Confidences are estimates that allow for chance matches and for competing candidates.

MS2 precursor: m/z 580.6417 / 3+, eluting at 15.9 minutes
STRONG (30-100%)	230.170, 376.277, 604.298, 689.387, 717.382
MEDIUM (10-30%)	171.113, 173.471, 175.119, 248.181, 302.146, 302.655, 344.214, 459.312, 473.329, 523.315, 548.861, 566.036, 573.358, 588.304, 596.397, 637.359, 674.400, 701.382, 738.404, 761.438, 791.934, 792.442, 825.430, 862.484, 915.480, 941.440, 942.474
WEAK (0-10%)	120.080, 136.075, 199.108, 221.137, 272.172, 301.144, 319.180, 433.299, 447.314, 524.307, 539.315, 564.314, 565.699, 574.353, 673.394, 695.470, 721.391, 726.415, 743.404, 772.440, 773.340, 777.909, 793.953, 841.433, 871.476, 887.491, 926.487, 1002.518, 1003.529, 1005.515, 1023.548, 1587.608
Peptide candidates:
1) [+229.1629]-GGPM[+31.9898]LPTSTNM[+15.9949]K[+229.1629] - high
PTMs: a TMT 6/10/11-plex tag on the N-terminus, dioxidation on M4, oxidation on M11 and a TMT 6/10/11-plex tag on K12 | Calculated monoisotopic mass: 1738.8999 Da | Mass error: +1.9 ppm | Bond coverage: 9 of 11 | Measured neutral mass: 1738.903 Da
Interpreted peaks: {"376.28": "y1 +K[+229.1629]", "523.32": "y2 +M[+15.9949]", "637.36": "y3 +N", "319.18": "y3^2", "738.40": "y4 +T", "825.43": "y5 +S", "926.49": "y6 +T", "1023.55": "y7 +P", "344.21": "b2 +[+229.1629]-GG", "604.30": "b4 +PM[+31.9898]", "717.38": "b5 +L", "915.48": "b7 +PT", "1002.52": "b8 +S", "459.31": "y2-CH4SO", "573.36": "y3-CH4SO", "761.44": "y5-CH4SO", "862.48": "y6-CH4SO", "1005.52": "y7-H2O", "689.39": "a5", "887.49": "a7", "230.17": "tag ion"}

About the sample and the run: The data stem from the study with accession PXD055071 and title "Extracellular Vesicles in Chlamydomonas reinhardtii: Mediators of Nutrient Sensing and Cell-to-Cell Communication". The sample comes from Chlamydomonas reinhardtii. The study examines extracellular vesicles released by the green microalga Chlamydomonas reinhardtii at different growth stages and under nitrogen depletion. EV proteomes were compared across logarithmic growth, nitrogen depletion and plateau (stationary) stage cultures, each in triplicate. Conditions of this sample: material: extracellular vesicles from culture medium. Digestion of the proteins employed trypsin. Instrument = Orbitrap Fusion; fragmentation = HCD.